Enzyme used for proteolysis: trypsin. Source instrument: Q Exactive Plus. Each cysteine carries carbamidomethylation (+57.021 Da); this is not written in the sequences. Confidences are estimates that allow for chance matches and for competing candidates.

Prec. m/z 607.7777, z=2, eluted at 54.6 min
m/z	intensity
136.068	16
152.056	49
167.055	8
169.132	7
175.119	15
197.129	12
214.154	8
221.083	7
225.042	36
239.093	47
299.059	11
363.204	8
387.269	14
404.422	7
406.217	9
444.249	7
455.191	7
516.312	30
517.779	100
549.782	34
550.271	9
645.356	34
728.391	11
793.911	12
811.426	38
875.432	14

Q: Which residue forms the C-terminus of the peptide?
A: Arginine, symbol R.

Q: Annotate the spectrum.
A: 175.119 (y1) | 387.269 (y3) | 516.312 (y4) | 645.356 (y5) | 728.391 (y6-CH4SO) | 875.432 (y7-H3PO4) | 214.154 (a2)

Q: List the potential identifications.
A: QIT[+79.9663]M[+15.9949]EELVR
P(correct): 0.99